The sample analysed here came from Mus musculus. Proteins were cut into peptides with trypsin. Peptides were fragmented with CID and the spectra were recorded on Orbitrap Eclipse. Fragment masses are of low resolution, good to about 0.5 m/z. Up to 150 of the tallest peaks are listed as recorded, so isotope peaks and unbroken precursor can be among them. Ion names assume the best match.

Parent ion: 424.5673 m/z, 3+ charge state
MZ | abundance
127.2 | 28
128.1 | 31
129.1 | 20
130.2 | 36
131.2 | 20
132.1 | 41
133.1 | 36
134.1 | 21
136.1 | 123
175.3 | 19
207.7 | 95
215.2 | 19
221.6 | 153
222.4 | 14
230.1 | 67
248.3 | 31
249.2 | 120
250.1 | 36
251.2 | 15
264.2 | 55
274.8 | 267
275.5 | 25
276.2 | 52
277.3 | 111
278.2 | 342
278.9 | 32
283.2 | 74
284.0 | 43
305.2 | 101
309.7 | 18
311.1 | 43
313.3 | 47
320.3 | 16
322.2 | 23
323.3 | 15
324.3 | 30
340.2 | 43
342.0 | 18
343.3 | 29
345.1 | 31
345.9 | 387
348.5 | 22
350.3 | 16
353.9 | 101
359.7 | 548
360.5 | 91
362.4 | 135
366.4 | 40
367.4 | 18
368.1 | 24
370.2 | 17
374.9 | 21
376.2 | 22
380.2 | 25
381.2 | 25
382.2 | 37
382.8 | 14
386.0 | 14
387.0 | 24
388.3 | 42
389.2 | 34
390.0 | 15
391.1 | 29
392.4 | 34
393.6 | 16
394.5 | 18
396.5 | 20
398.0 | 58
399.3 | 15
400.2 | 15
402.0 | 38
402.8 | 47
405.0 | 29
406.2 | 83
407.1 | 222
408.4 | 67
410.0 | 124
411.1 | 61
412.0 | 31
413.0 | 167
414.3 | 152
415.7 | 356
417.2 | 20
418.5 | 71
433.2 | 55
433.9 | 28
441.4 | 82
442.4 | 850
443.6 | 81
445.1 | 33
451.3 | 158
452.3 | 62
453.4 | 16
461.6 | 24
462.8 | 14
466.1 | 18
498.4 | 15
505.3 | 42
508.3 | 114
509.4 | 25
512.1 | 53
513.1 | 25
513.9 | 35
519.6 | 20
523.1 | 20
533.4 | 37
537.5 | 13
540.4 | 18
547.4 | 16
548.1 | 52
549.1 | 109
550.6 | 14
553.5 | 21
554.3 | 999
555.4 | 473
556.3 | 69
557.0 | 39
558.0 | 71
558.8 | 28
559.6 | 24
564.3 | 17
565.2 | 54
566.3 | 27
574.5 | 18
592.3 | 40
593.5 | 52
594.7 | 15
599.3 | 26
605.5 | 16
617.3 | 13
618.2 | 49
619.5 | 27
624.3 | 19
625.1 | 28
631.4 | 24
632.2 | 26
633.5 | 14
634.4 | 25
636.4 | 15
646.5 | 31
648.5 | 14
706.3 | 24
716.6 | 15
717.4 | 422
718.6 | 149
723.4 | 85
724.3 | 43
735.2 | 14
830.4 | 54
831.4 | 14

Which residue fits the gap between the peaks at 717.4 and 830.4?
That is a gap of 113.0, so it matches leucine or isoleucine (L/I) (residue mass 113.1).

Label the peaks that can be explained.
276.2 y2 +TR; 554.3 y4 +FM; 717.4 y5 +Y; 830.4 y6 +L; 415.7 y6++; 442.4 b1 +(+304.21)-H; 221.6 b1++; 414.3 a1; 359.7 y5++ or b3++; 136.1 Imm-Y; 831.4 y6 isotope

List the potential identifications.
(+304.21)-HLYFMTR
Estimated confidence: 0.98

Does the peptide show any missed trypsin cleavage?
Count: 0.

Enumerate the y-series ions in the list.
y2, y4, y5 and y6.

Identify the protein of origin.
Peroxisomal acyl-coenzyme A oxidase 2 (Acox2, Q9QXD1), residues 67 to 73.

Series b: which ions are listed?
b1.